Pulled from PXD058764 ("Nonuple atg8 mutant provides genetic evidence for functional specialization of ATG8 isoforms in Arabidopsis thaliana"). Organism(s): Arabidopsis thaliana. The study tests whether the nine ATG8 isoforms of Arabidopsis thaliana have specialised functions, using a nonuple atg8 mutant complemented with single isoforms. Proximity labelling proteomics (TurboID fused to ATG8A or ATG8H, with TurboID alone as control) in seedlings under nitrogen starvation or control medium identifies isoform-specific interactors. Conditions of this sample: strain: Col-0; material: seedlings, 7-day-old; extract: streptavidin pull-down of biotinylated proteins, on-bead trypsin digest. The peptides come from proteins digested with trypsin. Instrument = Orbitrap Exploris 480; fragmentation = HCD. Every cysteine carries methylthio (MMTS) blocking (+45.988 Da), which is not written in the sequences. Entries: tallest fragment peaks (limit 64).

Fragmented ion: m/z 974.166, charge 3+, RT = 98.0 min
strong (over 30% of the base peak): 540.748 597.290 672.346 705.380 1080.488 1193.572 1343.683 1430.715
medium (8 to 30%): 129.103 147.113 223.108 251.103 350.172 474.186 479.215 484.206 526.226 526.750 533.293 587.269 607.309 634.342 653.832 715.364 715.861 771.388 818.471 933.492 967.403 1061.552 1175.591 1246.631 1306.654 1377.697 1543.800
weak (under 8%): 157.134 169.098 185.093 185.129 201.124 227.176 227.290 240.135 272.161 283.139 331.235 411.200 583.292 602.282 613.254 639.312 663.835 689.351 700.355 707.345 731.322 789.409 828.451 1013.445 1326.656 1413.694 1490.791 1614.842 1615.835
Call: SYVEKPNCIILAISPANQDIATSDAIK
Match probability: 99%
Calculated mass: 2919.4722 Da | Backbone bonds with an ion: 21 of 26 | Protein match: Phragmoplastin DRP1C (DRP1C, Q8LF21) | Residues whose order the peaks leave open: S1-Y2, P6-C8, S23-D24, A25-I26
What each peak is:
y1 147.11
y3 331.24
y5 533.29
y6 634.34
y7 705.38
y8 818.47
y9 933.49
y10 1061.55
y11 1175.59
y12 1246.63
y13 1343.68
y13(2+) 672.35
y14 1430.72
y14(2+) 715.86
y15 1543.80
y16 1614.84
b2 251.10
b3 350.17
b4 479.22
b5 607.31
b8 967.40
b8(2+) 484.21
b9 1080.49
b9(2+) 540.75
b10 1193.57
b10(2+) 597.29
b11 1306.65
b11(2+) 653.83
b12 1377.70
b12(2+) 689.35
b13 1490.79
b14(2+) 789.41
y1-H2O 129.10
y13-NH3 1326.66
y13-NH3(2+) 663.84
y14-NH3 1413.69
y14-NH3(2+) 707.35
a2 223.11
internal LA-CO 157.13
internal PA 169.10
internal SP 185.09
internal LA 185.13
internal IS 201.12
internal II 227.18
internal AIS 272.16
internal PAN 283.14
internal PANQ 411.20
internal PNCI 474.19
internal PANQD 526.23
internal PNCII 587.27
internal PANQDI 639.31
internal PNCIIL 700.36
y16 13C 1615.84